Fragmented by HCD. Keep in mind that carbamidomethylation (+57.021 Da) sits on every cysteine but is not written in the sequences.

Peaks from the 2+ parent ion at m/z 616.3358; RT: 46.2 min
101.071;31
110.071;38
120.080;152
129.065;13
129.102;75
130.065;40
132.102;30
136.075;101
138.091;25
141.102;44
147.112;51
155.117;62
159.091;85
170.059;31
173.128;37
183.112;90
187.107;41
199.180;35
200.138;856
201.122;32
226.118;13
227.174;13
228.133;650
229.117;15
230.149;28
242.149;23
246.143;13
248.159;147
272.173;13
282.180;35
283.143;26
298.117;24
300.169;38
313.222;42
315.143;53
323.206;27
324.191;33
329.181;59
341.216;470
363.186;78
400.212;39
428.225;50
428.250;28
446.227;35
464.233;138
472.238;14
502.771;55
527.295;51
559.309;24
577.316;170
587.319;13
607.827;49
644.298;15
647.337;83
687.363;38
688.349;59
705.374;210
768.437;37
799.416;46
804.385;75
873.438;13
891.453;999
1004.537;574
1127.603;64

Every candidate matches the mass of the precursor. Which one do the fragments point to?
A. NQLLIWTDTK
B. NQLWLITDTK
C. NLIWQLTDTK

Chosen: C (NLIWQLTDTK). b and y ions that find a matching peak: 6 for A, 7 for B and 15 for C.

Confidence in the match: 99%
Fragment annotation: Imm-Q (101.071), y1-H2O+ (129.102), y1+ (147.112), Imm-W (159.091), internal LI-CO (199.180), a2+ (200.138), internal LI (227.174), b2+ (228.133), y2-H2O+ (230.149), internal QL (242.149), y2+ (248.159), internal IW-CO (272.173), internal IW (300.169), a3+ (313.222), internal WQ (315.143), b3-H2O+ (323.206), b3-NH3+ (324.191), b3+ (341.216), y3+ (363.186), internal IWQ (428.225), y7++ (446.227), y4+ (464.233), y8++ (502.771), b4+ (527.295), y9++ (559.309), y5+ (577.316), precursor-NH3++ (607.827), y6-H2O+ (687.363), y6-NH3+ (688.349), y6+ (705.374), b6+ (768.437), y7-H2O+ (873.438), y7+ (891.453), y8+ (1004.537)